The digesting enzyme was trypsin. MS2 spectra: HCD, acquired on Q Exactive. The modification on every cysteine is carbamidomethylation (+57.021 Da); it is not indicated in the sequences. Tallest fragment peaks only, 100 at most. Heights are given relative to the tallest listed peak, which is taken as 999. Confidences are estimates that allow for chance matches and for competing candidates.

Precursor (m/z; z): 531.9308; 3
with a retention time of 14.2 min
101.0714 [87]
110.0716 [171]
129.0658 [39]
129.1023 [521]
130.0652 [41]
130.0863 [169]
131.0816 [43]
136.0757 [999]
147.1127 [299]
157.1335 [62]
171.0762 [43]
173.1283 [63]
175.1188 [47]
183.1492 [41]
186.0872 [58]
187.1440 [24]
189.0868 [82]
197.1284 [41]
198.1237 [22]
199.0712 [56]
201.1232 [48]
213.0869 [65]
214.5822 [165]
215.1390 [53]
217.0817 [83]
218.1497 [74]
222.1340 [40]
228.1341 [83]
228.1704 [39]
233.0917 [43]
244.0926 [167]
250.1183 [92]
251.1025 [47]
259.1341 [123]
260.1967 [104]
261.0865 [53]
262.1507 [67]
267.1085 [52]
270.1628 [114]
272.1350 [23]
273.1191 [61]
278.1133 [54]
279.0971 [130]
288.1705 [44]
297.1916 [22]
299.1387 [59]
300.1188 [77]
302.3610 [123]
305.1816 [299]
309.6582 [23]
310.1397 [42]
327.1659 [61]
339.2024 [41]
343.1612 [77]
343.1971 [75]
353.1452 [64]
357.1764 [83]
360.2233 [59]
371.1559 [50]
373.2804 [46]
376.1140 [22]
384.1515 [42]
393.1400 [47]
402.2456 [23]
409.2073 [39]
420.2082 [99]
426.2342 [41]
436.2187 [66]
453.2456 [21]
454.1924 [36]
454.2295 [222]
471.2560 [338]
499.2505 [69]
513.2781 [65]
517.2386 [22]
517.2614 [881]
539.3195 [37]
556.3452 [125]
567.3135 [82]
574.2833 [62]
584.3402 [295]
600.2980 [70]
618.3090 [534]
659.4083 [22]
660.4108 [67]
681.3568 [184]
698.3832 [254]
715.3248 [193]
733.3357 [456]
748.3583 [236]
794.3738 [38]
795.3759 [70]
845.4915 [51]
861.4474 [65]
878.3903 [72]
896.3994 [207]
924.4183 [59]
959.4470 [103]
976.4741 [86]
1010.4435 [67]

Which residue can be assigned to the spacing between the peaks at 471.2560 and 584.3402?
The gap comes to 113.0842. The residue that fits is leucine or isoleucine (L/I), residue mass 113.0841.

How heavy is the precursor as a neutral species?
1592.771 Da, i.e. (m/z − 1.00728) × 3.

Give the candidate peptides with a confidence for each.
KVDQINYDTPDSAK - firm, 99%

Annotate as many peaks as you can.
136.0757 = immonium Y; 517.2614 = y5; 618.3090 = y6; 129.1023 = y1-H2O; 733.3357 = y7; 471.2560 = b4; 305.1816 = y3; 147.1127 = y1; 584.3402 = b5; 698.3832 = b6; 454.2295 = b4-NH3; 896.3994 = y8; 715.3248 = y7-H2O; 681.3568 = b6-NH3; 130.0863 = y1-NH3; 244.0926 = internal DQ; 279.0971 = internal YD; 556.3452 = a5; 259.1341 = y5^2+; 959.4470 = b8-NH3; 420.2082 = y4; 250.1183 = internal NY-CO; 101.0714 = immonium Q; 976.4741 = b8; 357.1764 = internal DQI; 217.0817 = internal DT; 228.1341 = internal IN; 189.0868 = internal DT-CO; 567.3135 = b5-NH3; 300.1188 = internal PDS; 343.1612 = internal VDQ; 343.1971 = b3; 218.1497 = y2; 878.3903 = y8-H2O; 600.2980 = y6-H2O; 499.2505 = y5-H2O; 1010.4435 = y9; 213.0869 = internal PD; 861.4474 = b7; 199.0712 = internal DT-H2O; 278.1133 = internal NY; 371.1559 = internal PDSA; 201.1232 = y2-NH3; 393.1400 = internal NYD; 251.1025 = internal YD-CO; 228.1704 = b2; 309.6582 = y6^2+; 453.2456 = b4-H2O